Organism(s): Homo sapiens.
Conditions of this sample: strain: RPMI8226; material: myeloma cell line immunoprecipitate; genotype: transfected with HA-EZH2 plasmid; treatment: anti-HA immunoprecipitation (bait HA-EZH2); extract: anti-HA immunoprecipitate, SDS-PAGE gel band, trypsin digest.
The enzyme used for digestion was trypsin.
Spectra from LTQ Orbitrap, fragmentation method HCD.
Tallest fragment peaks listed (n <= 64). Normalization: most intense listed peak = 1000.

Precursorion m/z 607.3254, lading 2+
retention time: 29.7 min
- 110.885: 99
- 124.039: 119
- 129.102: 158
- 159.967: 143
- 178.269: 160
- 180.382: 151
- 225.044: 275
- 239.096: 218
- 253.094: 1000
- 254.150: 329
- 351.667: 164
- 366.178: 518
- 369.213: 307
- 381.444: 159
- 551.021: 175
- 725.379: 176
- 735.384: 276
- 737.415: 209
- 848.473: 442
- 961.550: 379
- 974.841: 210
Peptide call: DHILSTLGETK
Est. probability: 90%
Modified residues: none
Molecular formula: C52H88N14O19
Calculated mass: 1212.6350 Da
Precursor mass error: +1.0 ppm
Share of listed intensity explained: 49%
Protein match: Transcription regulator protein BACH1 (BACH1, O14867)
Position in protein: 604-614
Order taken from the database: D1-H2, S5-K11
Peak assignments: y7 at 735.38, y8 at 848.47, y9 at 961.55, b2 at 253.09, b3 at 366.18, y1-H2O at 129.10